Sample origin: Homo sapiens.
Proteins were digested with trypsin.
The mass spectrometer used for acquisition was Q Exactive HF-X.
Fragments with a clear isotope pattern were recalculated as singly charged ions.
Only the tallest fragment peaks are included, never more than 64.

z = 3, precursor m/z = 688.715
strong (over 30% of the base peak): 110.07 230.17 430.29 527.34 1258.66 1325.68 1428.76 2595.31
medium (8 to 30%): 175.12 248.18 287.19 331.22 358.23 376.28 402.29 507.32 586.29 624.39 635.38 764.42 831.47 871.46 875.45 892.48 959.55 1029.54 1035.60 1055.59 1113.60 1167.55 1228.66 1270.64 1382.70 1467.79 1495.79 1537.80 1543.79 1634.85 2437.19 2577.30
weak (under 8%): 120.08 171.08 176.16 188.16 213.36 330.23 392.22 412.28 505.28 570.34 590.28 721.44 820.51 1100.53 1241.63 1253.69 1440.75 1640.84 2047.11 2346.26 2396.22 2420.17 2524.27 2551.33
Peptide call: (tmt)-TVPPPVNTHQEQMK(tmt), confident
Modified residues: a TMT 6/10/11-plex tag on the N-terminus and a TMT 6/10/11-plex tag on K14 | Intensity explained: 46% | Backbone bonds with an ion: 12 of 13 | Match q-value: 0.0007 | Protein: Involucrin (IVL, P07476) | Residues: 22-35 | Stretches of unproven order: N7-T8
What each peak is:
1325.68  y9-H2O+
430.29  b2+
230.17  cleaved tag
527.34  b3+
110.07  Imm-H
764.42  y4+
624.39  b4+
376.28  y1+
331.22  b1+
892.48  y5+
1537.80  y11+
1029.54  y6+
507.32  y2+
635.38  y3+
1634.85  y12+
875.45  y5-NH3+
1035.60  b8+
402.29  a2+
721.44  b5+
1440.75  y10+
505.28  internal PPPVN
820.51  b6+
412.28  b2-H2O+